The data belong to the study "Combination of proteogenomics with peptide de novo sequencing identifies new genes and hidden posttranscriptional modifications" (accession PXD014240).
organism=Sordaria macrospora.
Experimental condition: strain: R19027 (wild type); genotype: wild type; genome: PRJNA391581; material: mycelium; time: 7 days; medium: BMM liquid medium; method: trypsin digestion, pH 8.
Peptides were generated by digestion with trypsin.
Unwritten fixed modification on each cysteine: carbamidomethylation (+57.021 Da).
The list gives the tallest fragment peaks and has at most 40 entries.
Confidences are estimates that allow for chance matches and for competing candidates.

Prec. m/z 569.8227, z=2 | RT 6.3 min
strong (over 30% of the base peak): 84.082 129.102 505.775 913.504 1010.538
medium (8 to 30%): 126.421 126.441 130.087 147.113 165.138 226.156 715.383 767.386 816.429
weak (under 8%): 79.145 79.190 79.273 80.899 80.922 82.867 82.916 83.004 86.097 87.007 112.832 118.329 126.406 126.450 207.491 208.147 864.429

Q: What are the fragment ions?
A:
- Imm-K-NH3, 84.082
- Imm-L/I, 86.097
- y1-H2O, 129.102
- y1-NH3, 130.087
- y1, 147.113
- b2-H2O, 208.147
- b2, 226.156
- y9++, 505.775
- y6, 715.383
- y7, 816.429
- y8, 913.504
- y9, 1010.538

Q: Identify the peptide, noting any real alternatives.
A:
  KPPTHNFGIK	confident

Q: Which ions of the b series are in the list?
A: b2.